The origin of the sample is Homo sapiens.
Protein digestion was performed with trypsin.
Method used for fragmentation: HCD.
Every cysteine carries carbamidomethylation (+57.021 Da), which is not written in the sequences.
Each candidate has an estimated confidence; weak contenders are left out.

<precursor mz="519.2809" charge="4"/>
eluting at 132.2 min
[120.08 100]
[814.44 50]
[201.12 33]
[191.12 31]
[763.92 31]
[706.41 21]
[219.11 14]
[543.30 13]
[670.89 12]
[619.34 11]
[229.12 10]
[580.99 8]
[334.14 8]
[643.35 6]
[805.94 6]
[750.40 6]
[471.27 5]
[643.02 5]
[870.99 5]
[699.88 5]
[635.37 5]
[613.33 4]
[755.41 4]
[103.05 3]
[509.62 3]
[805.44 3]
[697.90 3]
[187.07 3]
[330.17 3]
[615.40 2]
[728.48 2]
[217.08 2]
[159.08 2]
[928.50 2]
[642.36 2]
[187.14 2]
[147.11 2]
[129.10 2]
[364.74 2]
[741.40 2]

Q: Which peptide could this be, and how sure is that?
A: FADLTDAAARNAELLRQAK (99%)

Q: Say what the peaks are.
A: y1 147.11; y5 615.40; y6 728.48; y6++ 364.74; y11++ 635.37; y12++ 670.89; y13++ 706.41; y13+++ 471.27; y14++ 763.92; y14+++ 509.62; y15++ 814.44; y15+++ 543.30; y16++ 870.99; y16+++ 580.99; y17++ 928.50; y17+++ 619.34; y18+++ 643.02; b2 219.11; b3 334.14; y1-H2O 129.10; y2-NH3 201.12; y13-NH3++ 697.90; y14-NH3++ 755.41; y15-H2O++ 805.44; y15-NH3++ 805.94; a2 191.12; int. AD-CO 159.08; int. AD 187.07; int. TD 217.08; int. DL 229.12; int. DLT 330.17; immonium F 120.08; y18+++ isotope 643.35

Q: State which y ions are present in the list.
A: y1, y5, y6, y11, y12, y13, y14, y15, y16, y17 and y18.

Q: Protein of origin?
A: Glial fibrillary acidic protein (GFAP, P14136), residues 261 to 279.